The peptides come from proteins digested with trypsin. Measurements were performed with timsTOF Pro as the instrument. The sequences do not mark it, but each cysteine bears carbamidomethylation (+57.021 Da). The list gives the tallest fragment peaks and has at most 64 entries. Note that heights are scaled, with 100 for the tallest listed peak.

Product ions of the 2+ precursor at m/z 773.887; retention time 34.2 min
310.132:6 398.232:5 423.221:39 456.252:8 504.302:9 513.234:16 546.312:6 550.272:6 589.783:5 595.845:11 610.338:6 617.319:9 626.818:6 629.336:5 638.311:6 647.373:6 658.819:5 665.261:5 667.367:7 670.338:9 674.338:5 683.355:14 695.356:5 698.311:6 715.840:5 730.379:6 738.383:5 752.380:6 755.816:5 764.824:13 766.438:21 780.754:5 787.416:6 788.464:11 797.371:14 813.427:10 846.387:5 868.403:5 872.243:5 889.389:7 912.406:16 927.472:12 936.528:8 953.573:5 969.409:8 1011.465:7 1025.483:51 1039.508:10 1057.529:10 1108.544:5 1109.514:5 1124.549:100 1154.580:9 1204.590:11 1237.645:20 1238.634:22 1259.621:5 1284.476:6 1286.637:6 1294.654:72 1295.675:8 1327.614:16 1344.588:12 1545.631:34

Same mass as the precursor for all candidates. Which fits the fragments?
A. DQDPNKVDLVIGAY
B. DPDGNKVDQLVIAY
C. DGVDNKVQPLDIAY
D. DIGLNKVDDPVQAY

Pick A, DQDPNKVDLVIGAY. Matched fragment ions of the b and y series: 10 for A, 4 for B, 2 for C and 2 for D.

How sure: secure, 99%
Labelled peaks:
mz,ion
1124.55,b10
1294.65,b12
1025.48,b9
423.22,y4
1237.65,b11
912.41,b8
797.37,b7
683.36,b13^2+
1286.64,y12-17
698.31,b6
546.31,y10^2+
674.34,b13-18^2+